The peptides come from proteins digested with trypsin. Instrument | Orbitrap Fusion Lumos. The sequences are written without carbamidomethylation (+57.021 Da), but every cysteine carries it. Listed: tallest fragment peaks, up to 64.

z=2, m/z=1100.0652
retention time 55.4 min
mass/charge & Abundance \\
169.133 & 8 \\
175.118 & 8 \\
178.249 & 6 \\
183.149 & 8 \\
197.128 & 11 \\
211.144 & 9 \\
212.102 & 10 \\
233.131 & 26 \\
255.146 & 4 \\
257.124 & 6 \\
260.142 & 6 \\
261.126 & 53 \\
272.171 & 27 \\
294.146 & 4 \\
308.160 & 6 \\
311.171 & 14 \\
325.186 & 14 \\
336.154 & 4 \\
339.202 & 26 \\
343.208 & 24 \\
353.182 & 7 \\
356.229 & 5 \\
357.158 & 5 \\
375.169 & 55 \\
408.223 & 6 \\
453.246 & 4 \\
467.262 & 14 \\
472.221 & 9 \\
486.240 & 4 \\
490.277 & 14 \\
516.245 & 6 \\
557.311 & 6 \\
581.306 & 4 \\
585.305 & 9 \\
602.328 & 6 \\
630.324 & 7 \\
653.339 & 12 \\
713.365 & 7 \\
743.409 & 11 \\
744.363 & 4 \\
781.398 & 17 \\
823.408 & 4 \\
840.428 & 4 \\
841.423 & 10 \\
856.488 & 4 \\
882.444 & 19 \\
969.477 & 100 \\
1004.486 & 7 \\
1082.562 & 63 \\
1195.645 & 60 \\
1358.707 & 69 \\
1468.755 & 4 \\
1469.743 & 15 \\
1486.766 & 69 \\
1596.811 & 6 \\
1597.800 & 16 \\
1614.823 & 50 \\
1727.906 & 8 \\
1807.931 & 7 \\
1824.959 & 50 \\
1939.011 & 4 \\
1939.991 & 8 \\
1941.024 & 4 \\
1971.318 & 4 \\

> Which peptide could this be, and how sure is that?
M(+15.99)INPLQQYLISTQYFAPR
Estimated probability: 99%
Other possibilities: n/a

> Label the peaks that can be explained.
y_8 (969.477) | y_11 (1358.707) | y_12 (1486.766) | y_9 (1082.562) | y_10 (1195.645) | b_3 (375.169) | b_2 (261.126) | y_15 (1824.959) | y_13 (1614.823) | y_2 (272.171) | int PLQ (339.202) | a_2 (233.131) | y_3 (343.208) | y_7 (882.444) | y_6 (781.398) | y_13-NH3 (1597.800) | y_12-NH3 (1469.743) | b_3-CH4SO (311.171) | int PLQQ (467.262) | y_4 (490.277) | int INP (325.186) | y_5 (653.339) | b_2-CH4SO (197.128) | int PLQQYL (743.409) | int NP (212.102) | b_7 (841.423) | int PL (211.144) | b_5 (585.305) | b_4 (472.221) | y_1 (175.118) | y_14 (1727.906) | int PL-CO (183.149) | int PLQQY (630.324) | b_8 (1004.486) | b_6 (713.365) | y_15-NH3 (1807.931) | b_4-CH4SO (408.223) | int QQ (257.124) | a_5 (557.311) | y_13-H2O (1596.811) | b_3-H2O (357.158) | y_16 (1939.011) | y_2-NH3 (255.146) | int NPLQ (453.246) | y_12-H2O (1468.755) | b_7-H2O (823.408)

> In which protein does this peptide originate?
Lantibiotic ABC transporter (PIOMA14_II_0013, A0A0S3UM08), residues 36 to 53; the same sequence is also encoded elsewhere (other genes: 9).